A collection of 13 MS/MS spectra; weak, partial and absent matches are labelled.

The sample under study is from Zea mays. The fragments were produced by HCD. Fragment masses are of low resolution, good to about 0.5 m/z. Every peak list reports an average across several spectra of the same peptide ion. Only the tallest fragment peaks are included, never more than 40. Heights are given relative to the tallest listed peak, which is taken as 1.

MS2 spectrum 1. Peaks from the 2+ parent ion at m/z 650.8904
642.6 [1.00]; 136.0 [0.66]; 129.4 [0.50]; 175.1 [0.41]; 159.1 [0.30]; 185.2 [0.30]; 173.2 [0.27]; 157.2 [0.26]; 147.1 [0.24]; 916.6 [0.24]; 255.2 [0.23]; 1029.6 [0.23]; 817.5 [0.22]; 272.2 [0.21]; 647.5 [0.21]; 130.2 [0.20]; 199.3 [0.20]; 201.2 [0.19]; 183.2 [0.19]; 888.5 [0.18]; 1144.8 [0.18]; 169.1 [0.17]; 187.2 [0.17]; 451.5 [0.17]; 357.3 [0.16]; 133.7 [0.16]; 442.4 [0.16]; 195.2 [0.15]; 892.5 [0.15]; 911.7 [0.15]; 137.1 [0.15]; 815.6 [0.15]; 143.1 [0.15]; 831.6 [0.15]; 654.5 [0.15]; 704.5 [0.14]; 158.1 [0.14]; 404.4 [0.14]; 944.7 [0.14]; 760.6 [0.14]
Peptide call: RAELALYVLPR
Confidence in the match: 99%
Calculated mass: 1299.7663 Da
Matched intensity: 40%
Bonds covered: 9 of 10
Fragment annotation: 136.0 is imm(Y) | 175.1 is y1 | 157.2 is y1-18 | 916.6 is b8 | 255.2 is y2-17 | 1029.6 is b9 | 817.5 is b7 | 272.2 is y2 | 647.5 is y5 | 1144.8 is y10 | 357.3 is b3 | 442.4 is a4 | 831.6 is y7 | 654.5 is b6 | 944.7 is y8 | 760.6 is y6

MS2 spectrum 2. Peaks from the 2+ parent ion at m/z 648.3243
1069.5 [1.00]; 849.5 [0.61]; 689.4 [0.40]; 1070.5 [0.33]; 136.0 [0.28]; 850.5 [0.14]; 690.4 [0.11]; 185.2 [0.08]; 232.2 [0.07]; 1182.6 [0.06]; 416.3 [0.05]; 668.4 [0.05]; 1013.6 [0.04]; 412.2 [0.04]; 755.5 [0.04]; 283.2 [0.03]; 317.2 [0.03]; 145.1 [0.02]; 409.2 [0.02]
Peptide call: LLGYC(+57.02)VEGTQR
Confidence in the match: 90%
Calculated mass: 1294.6340 Da
Matched intensity: 88%
Bonds covered: 4 of 10
Fragment annotation: 1069.5 is y9 | 849.5 is y7 | 689.4 is y6 | 1070.5 is y9 iso1 | 136.0 is imm(Y) | 850.5 is y7 iso1 | 690.4 is y6 iso1 | 1182.6 is y10 | 416.3 is y7-18^2+

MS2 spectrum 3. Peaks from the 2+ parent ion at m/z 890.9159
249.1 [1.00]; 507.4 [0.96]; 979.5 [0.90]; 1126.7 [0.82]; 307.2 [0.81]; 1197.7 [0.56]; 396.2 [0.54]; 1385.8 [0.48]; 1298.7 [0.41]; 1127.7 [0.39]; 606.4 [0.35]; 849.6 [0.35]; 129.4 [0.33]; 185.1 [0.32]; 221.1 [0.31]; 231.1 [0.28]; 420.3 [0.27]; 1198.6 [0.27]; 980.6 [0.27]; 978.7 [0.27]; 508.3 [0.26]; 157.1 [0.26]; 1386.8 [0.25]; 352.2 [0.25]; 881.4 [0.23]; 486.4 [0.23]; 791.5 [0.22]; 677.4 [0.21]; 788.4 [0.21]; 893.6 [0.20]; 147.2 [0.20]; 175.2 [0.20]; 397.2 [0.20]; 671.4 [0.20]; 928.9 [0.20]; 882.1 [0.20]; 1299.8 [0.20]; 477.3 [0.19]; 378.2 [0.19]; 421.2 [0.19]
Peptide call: M(+15.99)TFSTAFSTNAVSIC(+57.02)K
Confidence in the match: 99%
Calculated mass: 1779.8172 Da
Matched intensity: 73%
Bonds covered: 13 of 15
Fragment annotation: 249.1 is b2 | 507.4 is y4 | 979.5 is y9 | 1126.7 is y10 | 307.2 is y2 | 1197.7 is y11 | 396.2 is b3 | 1385.8 is y13 | 1298.7 is y12 | 1127.7 is y10 iso1 | 606.4 is y5 | 221.1 is a2 | 231.1 is b2-18 | 420.3 is y3 | 1198.6 is y11 iso1 | 980.6 is y9 iso1 | 508.3 is y4 iso1 | 1386.8 is y13 iso1 | 791.5 is y7 | 677.4 is y6 | 147.2 is y1 | 397.2 is b3 iso1 | 1299.8 is y12 iso1 | 378.2 is b3-18

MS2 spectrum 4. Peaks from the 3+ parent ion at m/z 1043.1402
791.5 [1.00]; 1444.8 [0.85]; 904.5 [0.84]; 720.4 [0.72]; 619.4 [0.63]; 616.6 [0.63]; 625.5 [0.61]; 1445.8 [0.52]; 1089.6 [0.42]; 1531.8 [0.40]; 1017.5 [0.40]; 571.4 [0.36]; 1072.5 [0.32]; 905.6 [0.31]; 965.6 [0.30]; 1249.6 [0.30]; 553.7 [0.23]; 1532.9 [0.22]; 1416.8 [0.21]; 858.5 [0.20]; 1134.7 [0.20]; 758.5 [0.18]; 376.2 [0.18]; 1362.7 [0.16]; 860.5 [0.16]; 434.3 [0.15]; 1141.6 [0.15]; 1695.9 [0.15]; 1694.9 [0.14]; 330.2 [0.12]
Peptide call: QQGHYFDVNC(+57.02)IAYSPDSQILATGADDNK
Confidence in the match: 90%
Calculated mass: 3126.3989 Da
Matched intensity: 79%
Bonds covered: 12 of 27
Fragment annotation: 791.5 is y8 | 1444.8 is y14 | 904.5 is y9 | 720.4 is y7 | 619.4 is y6 | 625.5 is b10^2+ | 1445.8 is y14 iso1 | 1089.6 is b9 | 1531.8 is y15 | 1017.5 is y10 | 1072.5 is b9-17 | 905.6 is y9 iso1 | 1249.6 is b10 | 1532.9 is y15 iso1 | 1416.8 is b12-17 | 858.5 is b7-18 | 376.2 is y3 | 1362.7 is b11 | 434.3 is b4-17 | 1695.9 is y16 iso1 | 1694.9 is y16

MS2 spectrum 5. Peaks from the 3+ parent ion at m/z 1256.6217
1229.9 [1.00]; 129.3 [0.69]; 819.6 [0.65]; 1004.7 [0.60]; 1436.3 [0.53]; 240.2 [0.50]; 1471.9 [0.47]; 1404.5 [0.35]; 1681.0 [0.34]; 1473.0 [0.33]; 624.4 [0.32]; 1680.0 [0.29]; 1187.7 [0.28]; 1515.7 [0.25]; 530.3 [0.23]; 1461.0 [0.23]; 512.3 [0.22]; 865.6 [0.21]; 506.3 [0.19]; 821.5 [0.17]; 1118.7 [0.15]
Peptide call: QQTNDAQLSTM(+15.99)VAEQVEQAHAGINALALSQETINK
Confidence in the match: 60%
Fragment annotation: 129.3 is b2^2+ or y1-18 | 819.6 is y7 | 1004.7 is y19^2+ | 240.2 is b2-17 | 1471.9 is y14 | 1404.5 is b13 | 1681.0 is y16 iso1 | 1473.0 is y14 iso1 | 1680.0 is y16 | 1187.7 is y11 | 1515.7 is b14-18

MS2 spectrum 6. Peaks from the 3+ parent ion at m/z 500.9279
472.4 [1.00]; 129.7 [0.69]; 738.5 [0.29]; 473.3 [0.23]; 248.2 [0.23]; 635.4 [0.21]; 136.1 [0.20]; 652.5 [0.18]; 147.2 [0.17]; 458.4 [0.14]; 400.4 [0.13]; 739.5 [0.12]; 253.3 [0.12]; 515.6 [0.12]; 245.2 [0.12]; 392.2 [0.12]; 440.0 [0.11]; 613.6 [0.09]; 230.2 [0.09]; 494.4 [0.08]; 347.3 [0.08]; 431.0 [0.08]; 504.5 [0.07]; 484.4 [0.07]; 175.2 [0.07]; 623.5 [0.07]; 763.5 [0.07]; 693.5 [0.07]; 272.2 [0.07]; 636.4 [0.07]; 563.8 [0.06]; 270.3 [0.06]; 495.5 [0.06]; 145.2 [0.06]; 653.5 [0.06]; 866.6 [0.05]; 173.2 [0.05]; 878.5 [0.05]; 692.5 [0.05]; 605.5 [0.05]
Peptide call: LRSDYKDEFVTK
Confidence in the match: 99%
Calculated mass: 1499.7620 Da
Matched intensity: 62%
Bonds covered: 9 of 11
Fragment annotation: 472.4 is b4 | 738.5 is y6 | 473.3 is b4 iso1 | 248.2 is y2 | 635.4 is b5 | 136.1 is imm(Y) | 147.2 is y1 | 739.5 is y6 iso1 | 253.3 is b2-17 | 515.6 is y8^2+ | 440.0 is b7^2+ | 230.2 is y2-18 | 494.4 is y4 | 347.3 is y3 | 504.5 is b8^2+ | 623.5 is y5 | 763.5 is b6 | 636.4 is b5 iso1 | 563.8 is y9-18^2+ | 270.3 is b2 | 866.6 is y7 | 878.5 is b7

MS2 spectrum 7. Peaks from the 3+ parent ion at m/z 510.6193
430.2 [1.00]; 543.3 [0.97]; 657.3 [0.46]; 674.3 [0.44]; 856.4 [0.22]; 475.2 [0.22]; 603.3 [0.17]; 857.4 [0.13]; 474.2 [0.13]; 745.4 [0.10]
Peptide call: QFQAQAISIITGPR
Confidence in the match: 90%
Calculated mass: 1528.8362 Da
Matched intensity: 91%
Bonds covered: 5 of 13
Fragment annotation: 430.2 is y4 | 543.3 is y5 | 657.3 is b6-17 | 674.3 is b6 | 856.4 is y8 or b8-18 | 475.2 is b4 | 603.3 is b5

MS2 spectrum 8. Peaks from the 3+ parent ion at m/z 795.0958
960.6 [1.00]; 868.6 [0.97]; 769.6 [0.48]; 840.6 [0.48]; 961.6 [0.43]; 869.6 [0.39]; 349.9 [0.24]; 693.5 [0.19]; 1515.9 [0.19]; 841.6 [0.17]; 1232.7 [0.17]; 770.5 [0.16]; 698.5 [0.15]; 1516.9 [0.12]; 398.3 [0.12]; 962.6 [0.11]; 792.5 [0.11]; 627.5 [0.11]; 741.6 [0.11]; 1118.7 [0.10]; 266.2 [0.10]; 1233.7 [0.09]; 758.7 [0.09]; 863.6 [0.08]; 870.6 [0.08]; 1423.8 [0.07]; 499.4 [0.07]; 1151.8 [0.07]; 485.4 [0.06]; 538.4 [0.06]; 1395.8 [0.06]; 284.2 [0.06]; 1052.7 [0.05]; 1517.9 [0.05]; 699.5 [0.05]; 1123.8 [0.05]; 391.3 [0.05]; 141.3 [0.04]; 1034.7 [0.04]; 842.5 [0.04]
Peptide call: RAASIQAAVPSVNSAPAVTSGGPFK
Confidence in the match: 99%
Calculated mass: 2382.2656 Da
Matched intensity: 87%
Bonds covered: 13 of 24
Fragment annotation: 960.6 is y10 | 868.6 is b9 | 769.6 is b8 | 840.6 is a9 | 961.6 is y10 iso1 | 869.6 is b9 iso1 | 349.9 is b7^2+ | 693.5 is y7 | 1515.9 is y16 | 1232.7 is y13 | 770.5 is b8 iso1 | 698.5 is b7 | 1516.9 is y16 iso1 | 792.5 is y8 | 627.5 is b6 | 741.6 is a8 | 1118.7 is y12 | 1233.7 is y13 iso1 | 758.7 is y16^2+ | 863.6 is y9 | 1423.8 is b15 | 499.4 is b5 | 1151.8 is b12 | 1395.8 is a15 | 1052.7 is b11 | 699.5 is b7 iso1 | 1123.8 is a12 | 391.3 is y3

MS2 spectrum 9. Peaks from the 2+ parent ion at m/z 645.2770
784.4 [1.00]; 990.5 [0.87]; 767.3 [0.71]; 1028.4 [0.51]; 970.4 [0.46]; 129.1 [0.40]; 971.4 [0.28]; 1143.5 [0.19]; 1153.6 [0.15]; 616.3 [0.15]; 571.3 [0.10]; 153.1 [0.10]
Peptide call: M(+15.99)DGGEFTVFDR
Confidence in the match: 90%
Calculated mass: 1288.5394 Da
Matched intensity: 50%
Bonds covered: 2 of 10
Fragment annotation: 784.4 is y6 | 767.3 is y6-17 | 970.4 is y8 | 971.4 is y8 iso1

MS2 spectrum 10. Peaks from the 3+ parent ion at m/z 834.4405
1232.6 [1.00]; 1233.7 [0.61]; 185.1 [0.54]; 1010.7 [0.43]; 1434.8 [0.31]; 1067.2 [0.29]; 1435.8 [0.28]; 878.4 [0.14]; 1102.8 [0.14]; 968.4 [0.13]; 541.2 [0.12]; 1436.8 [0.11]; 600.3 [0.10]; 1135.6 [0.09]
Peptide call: LALALGDENAVAMPVSAAANEAFKK
Confidence in the match: 90%
Calculated mass: 2500.2996 Da
Matched intensity: 92%
Bonds covered: 9 of 24
Fragment annotation: 1232.6 is y12 | 1233.7 is y12 iso1 | 185.1 is b2 | 1010.7 is y20^2+ | 1434.8 is y14 | 1067.2 is y21^2+ | 1435.8 is y14 iso1 | 878.4 is y8 | 1102.8 is y22^2+ | 968.4 is b10 | 1135.6 is y11

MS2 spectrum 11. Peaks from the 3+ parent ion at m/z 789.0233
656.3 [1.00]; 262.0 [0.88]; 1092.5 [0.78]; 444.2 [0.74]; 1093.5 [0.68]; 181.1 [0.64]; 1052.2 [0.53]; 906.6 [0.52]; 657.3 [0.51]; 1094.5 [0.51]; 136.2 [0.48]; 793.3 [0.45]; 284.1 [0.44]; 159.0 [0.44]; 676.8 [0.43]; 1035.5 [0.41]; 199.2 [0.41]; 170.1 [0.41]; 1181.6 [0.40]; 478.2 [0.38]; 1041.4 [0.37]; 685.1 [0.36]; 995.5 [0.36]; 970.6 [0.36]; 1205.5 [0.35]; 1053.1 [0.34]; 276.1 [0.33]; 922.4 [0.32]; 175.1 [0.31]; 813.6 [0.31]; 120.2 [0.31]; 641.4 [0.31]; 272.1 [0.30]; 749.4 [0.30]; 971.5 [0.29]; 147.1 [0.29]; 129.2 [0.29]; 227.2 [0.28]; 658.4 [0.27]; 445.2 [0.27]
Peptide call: NM(+15.99)YGAWEQ(+0.98)YLGLEHPDTAPR
Confidence in the match: 95%
Calculated mass: 2364.0481 Da
Matched intensity: 49%
Bonds covered: 12 of 19
Fragment annotation: 656.3 is y6 | 262.0 is b2 | 1092.5 is y10 | 444.2 is y4 | 1093.5 is y10 iso1 | 657.3 is y6 iso1 | 136.2 is imm(Y) | 793.3 is y7 | 159.0 is imm(W) | 1035.5 is y9 | 685.1 is y12^2+ | 1205.5 is y11 | 922.4 is y8 | 175.1 is y1 | 272.1 is y2 | 749.4 is y13^2+ | 445.2 is y4 iso1

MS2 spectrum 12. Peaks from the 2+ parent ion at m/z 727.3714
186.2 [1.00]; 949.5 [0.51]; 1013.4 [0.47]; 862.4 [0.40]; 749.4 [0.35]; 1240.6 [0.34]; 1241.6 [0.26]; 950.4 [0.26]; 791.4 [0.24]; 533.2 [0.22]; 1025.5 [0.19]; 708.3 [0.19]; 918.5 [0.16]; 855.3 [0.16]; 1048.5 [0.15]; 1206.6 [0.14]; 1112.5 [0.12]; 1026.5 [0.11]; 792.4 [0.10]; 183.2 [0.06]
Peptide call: NVTNYITDIIC(+57.02)K
Confidence in the match: 90%
Calculated mass: 1452.7283 Da
Matched intensity: 53%
Bonds covered: 5 of 11
Fragment annotation: 186.2 is a2 | 862.4 is y7 | 749.4 is y6 | 1240.6 is y10 | 1241.6 is y10 iso1 | 533.2 is y4 | 1025.5 is y8 | 1026.5 is y8 iso1

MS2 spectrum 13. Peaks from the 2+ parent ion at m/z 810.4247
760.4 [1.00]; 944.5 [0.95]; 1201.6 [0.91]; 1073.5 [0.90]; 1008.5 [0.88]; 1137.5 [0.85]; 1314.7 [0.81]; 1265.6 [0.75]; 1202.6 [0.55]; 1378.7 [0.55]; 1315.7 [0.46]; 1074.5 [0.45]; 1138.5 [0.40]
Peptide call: QIIQETM(+15.99)ASSNLLR
Confidence in the match: 90%
Calculated mass: 1618.8349 Da
Matched intensity: 47%
Bonds covered: 5 of 13
Fragment annotation: 760.4 is y7 | 1008.5 is y9 | 1137.5 is y10 | 1265.6 is y11 | 1378.7 is y12 | 1138.5 is y10 iso1